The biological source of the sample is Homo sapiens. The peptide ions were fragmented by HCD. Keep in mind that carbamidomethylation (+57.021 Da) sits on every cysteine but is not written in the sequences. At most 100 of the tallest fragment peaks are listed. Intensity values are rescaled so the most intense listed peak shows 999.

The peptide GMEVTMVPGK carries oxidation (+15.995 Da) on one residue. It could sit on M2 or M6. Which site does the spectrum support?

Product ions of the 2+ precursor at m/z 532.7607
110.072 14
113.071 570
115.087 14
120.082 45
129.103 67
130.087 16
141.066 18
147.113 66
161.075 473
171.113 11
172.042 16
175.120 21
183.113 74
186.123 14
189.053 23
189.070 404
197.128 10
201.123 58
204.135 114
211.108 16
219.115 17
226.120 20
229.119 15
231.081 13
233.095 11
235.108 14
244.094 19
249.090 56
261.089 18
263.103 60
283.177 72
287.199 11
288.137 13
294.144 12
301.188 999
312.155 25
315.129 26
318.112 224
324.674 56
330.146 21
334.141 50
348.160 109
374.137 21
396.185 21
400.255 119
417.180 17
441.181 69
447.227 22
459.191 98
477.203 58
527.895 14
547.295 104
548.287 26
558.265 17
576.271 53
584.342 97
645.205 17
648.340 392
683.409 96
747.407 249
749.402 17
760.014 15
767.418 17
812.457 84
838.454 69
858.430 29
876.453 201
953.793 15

The site is M6: GMEVTM[Oxidation]VPGK. Supporting ion data: b2 at 189.070, y6 at 648.340 and y7 at 747.407. Fit: M6, not M2.

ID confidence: confident
Marked peaks: y1-H2O (129.103), y1-NH3 (130.087), y1 (147.113), a2 (161.075), internal-VT-H2O (183.113), y2-H2O (186.123), b2 (189.070), internal-VP (197.128), internal-VT (201.123), y2 (204.135), internal-EV-H2O (211.108), internal-EV (229.119), internal-TM[Oxidation]-H2O (231.081), internal-ME-CO (233.095), internal-TM[Oxidation] (249.090), internal-ME (261.089), y3-H2O (283.177), y3 (301.188), b3 (318.112), y6²⁺ (324.674), internal-VTM[Oxidation]-H2O (330.146), internal-VTM[Oxidation] (348.160), y4 (400.255), b4 (417.180), internal-VTM[Oxidation]V (447.227), internal-EVTM[Oxidation] (477.203), y5 (547.295), y6-CH4SO (584.342), y6 (648.340), y7-CH4SO (683.409), y7 (747.407), y8-CH4SO (812.457), y8 (876.453)